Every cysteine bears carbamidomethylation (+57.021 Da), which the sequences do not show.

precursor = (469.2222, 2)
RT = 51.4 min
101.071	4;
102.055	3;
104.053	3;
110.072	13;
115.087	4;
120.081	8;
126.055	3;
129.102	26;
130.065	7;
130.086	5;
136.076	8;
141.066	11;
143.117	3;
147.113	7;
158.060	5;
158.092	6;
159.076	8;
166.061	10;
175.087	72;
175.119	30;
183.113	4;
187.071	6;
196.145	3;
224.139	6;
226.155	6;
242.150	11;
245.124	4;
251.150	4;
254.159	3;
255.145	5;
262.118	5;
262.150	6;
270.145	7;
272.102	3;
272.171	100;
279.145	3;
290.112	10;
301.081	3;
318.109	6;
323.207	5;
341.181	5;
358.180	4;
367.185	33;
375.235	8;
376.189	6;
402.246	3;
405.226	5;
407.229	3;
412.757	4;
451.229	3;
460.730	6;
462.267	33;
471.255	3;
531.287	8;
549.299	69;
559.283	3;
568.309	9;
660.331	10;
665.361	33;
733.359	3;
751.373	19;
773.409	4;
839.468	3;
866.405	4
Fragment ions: 549.299 y(5), 367.185 y(6)-H2O²⁺, 462.267 y(4), 175.119 y(1), 751.373 y(6), 531.287 y(5)-H2O, 375.235 y(3), 159.076 a(2), 158.092 y(1)-NH3, 187.071 b(2), 376.189 y(6)²⁺, 262.150 y(2), 866.405 y(7), 245.124 y(2)-NH3, 733.359 y(6)-H2O
Leading candidate: ADW[Oxidation]SSLSR, 90%
Mods: oxidation on W3 | Elemental formula: C39H60N12O15 | Monoisotopic mass: 936.4301 Da | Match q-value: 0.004 | Neutral mass: 936.430 Da | Residues whose order the peaks leave open: none

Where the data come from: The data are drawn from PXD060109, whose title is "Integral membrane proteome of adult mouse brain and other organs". This sample is of Mus musculus origin. Sample details: genotype: wild type; material: heart; extract: integral membrane fraction (carbonate-extracted); time: adult. Digestion was done with trypsin.